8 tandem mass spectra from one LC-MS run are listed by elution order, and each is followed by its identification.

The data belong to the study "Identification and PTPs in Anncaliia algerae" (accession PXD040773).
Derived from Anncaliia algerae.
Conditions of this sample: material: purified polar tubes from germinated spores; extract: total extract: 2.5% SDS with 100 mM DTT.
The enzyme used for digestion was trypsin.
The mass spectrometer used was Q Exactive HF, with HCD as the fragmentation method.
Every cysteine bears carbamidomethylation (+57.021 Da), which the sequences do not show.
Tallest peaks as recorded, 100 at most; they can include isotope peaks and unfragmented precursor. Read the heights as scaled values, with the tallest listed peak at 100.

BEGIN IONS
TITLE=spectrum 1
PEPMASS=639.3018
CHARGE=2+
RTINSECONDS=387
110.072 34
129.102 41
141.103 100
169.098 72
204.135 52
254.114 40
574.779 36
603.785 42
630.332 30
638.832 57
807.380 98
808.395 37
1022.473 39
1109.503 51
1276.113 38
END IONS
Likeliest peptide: APSSQGTASASEGK
Match confidence: strong
Lower-ranked matches: none in contention
Monoisotopic mass: 1276.5895 Da | Matched intensity: 65% | Order taken from the database: S4-Q5, G6-E12, G13-K14
What each peak is: a2+ = 141.103, y9+ = 807.380, b2+ = 169.098, y2+ = 204.135, y12+ = 1109.503, y13++ = 603.785, y1-H2O+ = 129.102, y11+ = 1022.473

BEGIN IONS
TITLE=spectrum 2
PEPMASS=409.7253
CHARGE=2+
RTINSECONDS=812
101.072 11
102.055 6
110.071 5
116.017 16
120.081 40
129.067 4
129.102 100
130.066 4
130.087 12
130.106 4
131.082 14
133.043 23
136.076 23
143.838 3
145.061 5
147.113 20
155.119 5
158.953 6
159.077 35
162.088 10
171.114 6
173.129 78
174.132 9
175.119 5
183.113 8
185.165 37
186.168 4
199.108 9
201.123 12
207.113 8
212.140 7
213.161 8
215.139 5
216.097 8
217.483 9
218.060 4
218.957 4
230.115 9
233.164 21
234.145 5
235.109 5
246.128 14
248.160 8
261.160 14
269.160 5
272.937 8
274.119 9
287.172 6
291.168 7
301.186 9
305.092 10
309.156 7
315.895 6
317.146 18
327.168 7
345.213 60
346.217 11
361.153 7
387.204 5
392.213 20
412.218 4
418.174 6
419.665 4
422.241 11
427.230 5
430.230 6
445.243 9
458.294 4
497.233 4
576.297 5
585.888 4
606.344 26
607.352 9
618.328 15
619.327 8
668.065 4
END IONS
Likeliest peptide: TVCIPTK
Match confidence: very strong
Lower-ranked matches: none in contention
Monoisotopic mass: 817.4368 Da | Matched intensity: 39% | Order taken from the database: T1-V2
What each peak is: y1-H2O+ = 129.102, a2+ = 173.129, y3+ = 345.213, immonium C(cam) = 133.043, y1+ = 147.113, y5+ = 618.328, b2+ = 201.123, y1-NH3+ = 130.087, y3+ isotope = 346.217, a2+ isotope = 174.132, b2-H2O+ = 183.113, y5+ isotope = 619.327, y2+ = 248.160, b3+ = 361.153, y4+ = 458.294, y1-H2O+ isotope = 130.106

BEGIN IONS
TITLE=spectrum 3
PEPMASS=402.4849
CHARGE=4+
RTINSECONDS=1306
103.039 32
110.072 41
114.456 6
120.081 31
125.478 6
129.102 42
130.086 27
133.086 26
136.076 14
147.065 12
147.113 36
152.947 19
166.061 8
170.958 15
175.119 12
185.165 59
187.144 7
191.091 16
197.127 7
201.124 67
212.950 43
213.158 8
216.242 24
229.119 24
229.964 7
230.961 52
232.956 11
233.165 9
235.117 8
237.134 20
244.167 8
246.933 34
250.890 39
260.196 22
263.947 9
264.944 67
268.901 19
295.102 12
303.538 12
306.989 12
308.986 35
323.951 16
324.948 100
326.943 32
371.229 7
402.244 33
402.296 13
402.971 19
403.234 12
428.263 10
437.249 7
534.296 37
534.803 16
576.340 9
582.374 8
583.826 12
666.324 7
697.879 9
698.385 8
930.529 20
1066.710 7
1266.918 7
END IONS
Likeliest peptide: VIDIVHGINKEEIK
Match confidence: very strong
Lower-ranked matches: none in contention
Monoisotopic mass: 1605.9090 Da | Matched intensity: 26% | Order taken from the database: V1-I2, D3-I4, I8-E12
What each peak is: a2+ = 185.165, y1-H2O+ = 129.102, immonium H = 110.072, y9++ = 534.296, y1+ = 147.113, y1-NH3+ = 130.086, y2+ = 260.196, y8+ = 930.529, y9++ isotope = 534.803, y10++ = 583.826, y12++ = 697.879, b2+ = 213.158, y12++ isotope = 698.385, y7++ = 437.249, y3-H2O+ = 371.229

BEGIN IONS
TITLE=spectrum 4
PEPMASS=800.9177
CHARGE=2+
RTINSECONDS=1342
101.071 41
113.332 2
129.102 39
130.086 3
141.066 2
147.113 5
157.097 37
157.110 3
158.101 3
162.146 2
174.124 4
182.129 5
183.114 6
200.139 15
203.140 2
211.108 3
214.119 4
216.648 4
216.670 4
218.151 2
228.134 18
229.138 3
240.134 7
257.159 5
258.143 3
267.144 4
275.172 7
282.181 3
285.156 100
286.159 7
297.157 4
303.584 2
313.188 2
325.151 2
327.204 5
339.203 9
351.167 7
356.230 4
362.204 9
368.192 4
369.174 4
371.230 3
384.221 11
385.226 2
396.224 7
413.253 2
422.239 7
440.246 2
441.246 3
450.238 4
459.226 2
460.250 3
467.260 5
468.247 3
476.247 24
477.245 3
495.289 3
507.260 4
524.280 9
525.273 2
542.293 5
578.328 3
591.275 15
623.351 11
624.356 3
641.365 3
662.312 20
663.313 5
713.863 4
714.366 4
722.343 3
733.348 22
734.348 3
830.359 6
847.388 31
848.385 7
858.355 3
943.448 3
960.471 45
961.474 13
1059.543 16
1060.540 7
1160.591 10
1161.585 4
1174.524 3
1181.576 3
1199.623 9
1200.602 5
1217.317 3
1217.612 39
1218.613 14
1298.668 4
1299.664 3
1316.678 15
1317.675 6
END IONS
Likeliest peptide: GVQVGTVLNAADNSGAK
Match confidence: very strong
Lower-ranked matches: none in contention
Monoisotopic mass: 1599.8216 Da | Matched intensity: 81% | Order taken from the database: G1-V2
What each peak is: b3+ = 285.156, y10+ = 960.471, immonium Q = 101.071, y13+ = 1217.612, a2+ = 129.102, b2+ = 157.097, y9+ = 847.388, y5+ = 476.247, y8+ = 733.348, y7+ = 662.312, int. VQ = 228.134, y11+ = 1059.543, y6+ = 591.275, y2-H2O+ = 200.139, y14+ = 1316.678, y13+ isotope = 1218.613, y10+ isotope = 961.474, b4+ = 384.221, b7-H2O+ = 623.351, y12+ = 1160.591, b6-H2O+ = 524.280, y4+ = 362.204, y11+ isotope = 1060.540, y9+ isotope = 848.385, y3+ = 275.172, b3+ isotope = 286.159, y14+ isotope = 1317.675, y9-NH3+ = 830.359, y1+ = 147.113, y7+ isotope = 663.313, b6+ = 542.293, a3+ = 257.159, int. VQV = 327.204, y12+ isotope = 1161.585, b3-H2O+ = 267.144, a4+ = 356.230, y15-H2O++ = 713.863, y15-H2O++ isotope = 714.366, y14-H2O+ = 1298.668, b5+ = 441.246, b7-H2O+ isotope = 624.356, int. GTVL = 371.230, b2+ isotope = 158.101, y14-H2O+ isotope = 1299.664, y1-NH3+ = 130.086, y3-NH3+ = 258.143, y10-NH3+ = 943.448, b7+ = 641.365, y8+ isotope = 734.348, int. VQ isotope = 229.138, b6-NH3+ = 525.273, b4+ isotope = 385.226, y5-NH3+ = 459.226, y2+ = 218.151, a5+ = 413.253

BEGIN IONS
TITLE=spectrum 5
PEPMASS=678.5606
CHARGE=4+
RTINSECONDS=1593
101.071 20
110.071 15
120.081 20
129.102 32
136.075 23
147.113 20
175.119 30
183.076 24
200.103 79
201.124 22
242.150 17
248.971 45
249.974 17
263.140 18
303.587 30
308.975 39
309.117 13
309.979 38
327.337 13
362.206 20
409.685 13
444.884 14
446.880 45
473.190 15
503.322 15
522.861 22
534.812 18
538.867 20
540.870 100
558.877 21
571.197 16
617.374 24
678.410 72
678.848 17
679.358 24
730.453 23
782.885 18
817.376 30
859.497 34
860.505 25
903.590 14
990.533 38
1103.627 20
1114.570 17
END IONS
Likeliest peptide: AQVEGEKDMCGGCDALMELNSLKR
Match confidence: strong
Lower-ranked matches: none in contention
Monoisotopic mass: 2710.2183 Da | Matched intensity: 28% | Order taken from the database: A1-Q2, V3-A15, S21-K23
What each peak is: b2+ = 200.103, y8+ = 990.533, y7+ = 859.497, y1+ = 175.119, y7+ isotope = 860.505, y5+ = 617.374, b2-NH3+ = 183.076, y6+ = 730.453, immonium Q = 101.071, y9+ = 1103.627, y4+ = 503.322

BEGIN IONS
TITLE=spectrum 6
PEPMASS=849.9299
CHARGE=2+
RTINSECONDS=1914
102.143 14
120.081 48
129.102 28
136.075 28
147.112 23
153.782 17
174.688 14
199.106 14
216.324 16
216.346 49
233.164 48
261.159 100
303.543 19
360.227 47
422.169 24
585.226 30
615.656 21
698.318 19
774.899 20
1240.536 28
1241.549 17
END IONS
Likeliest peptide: FLVVNNVQSLYCDK
Match confidence: strong
Lower-ranked matches: none in contention
Monoisotopic mass: 1697.8447 Da | Matched intensity: 63% | Order taken from the database: F1-L2, V4-S9, C12-D13
What each peak is: b2+ = 261.159, a2+ = 233.164, immonium F = 120.081, b3+ = 360.227, y4+ = 585.226, immonium Y = 136.075, y1-H2O+ = 129.102, y3+ = 422.169, y1+ = 147.112, y5+ = 698.318

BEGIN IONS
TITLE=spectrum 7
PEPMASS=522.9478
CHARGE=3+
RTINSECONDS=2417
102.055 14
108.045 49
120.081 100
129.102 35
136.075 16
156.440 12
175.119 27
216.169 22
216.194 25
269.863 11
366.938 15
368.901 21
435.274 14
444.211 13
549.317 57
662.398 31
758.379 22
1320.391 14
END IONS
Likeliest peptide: KGDSLQEFLNFLR
Match confidence: strong
Lower-ranked matches: none in contention
Monoisotopic mass: 1565.8202 Da | Matched intensity: 56% | Order taken from the database: K1-E7, F11-L12
What each peak is: immonium F = 120.081, y4+ = 549.317, y5+ = 662.398, y1+ = 175.119, b7+ = 758.379, y3+ = 435.274, immonium E = 102.055, b8-H2O++ = 444.211

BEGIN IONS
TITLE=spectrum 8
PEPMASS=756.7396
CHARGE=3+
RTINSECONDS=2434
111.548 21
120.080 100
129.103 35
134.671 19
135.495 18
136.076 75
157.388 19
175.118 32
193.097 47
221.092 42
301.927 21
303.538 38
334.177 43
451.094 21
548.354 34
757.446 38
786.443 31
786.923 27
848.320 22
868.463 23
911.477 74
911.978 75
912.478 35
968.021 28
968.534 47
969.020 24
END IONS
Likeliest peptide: GYLLSYGEVIERPQDLFLR
Match confidence: strong
Lower-ranked matches: none in contention
Monoisotopic mass: 2267.1950 Da | Matched intensity: 59% | Order taken from the database: G1-Y2, S5-D15, L16-L18
What each peak is: immonium F = 120.080, immonium Y = 136.076, y15++ isotope = 911.978, y15++ = 911.477, a2+ = 193.097, b3+ = 334.177, b2+ = 221.092, y15++ 2nd isotope = 912.478, y4+ = 548.354, y1+ = 175.118, y16++ = 968.021